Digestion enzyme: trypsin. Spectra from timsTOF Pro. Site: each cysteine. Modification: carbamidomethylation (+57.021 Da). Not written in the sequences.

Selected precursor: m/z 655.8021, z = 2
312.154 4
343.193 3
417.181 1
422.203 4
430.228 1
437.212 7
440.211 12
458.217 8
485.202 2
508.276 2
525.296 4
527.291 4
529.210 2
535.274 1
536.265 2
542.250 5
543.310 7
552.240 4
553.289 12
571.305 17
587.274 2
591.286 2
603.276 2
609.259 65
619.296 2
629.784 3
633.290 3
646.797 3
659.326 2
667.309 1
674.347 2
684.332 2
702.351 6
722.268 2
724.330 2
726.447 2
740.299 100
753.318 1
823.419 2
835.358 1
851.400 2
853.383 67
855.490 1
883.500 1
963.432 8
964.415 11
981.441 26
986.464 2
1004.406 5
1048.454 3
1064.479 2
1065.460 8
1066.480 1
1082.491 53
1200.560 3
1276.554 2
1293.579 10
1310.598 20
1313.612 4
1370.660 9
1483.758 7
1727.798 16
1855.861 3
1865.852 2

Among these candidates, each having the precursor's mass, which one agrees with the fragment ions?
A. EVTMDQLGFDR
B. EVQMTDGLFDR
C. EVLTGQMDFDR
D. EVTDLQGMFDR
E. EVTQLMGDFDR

Answer: E, EVTQLMGDFDR. Tally of matched b and y ions: 4 for A, 3 for B, 5 for C, 4 for D and 10 for E.

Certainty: firm, 99%
Peak identities: y6 740.299 | y7 853.383 | y5 609.259 | y9 1082.491 | y8 981.441 | parent 1310.598 | b5 571.305 | b4-18 440.211 | y8-17 964.415 | y9-17 1065.460 | y8-18 963.432 | y3 437.212 | a5 543.310 | b6 702.351 | b3-18 312.154 | y4 552.240 | internal TQL 343.193 | parent-18^2 646.797 | a6 674.347 | y9-18 1064.479 | b6-18 684.332 | y10^2 591.286 | internal LMGD 417.181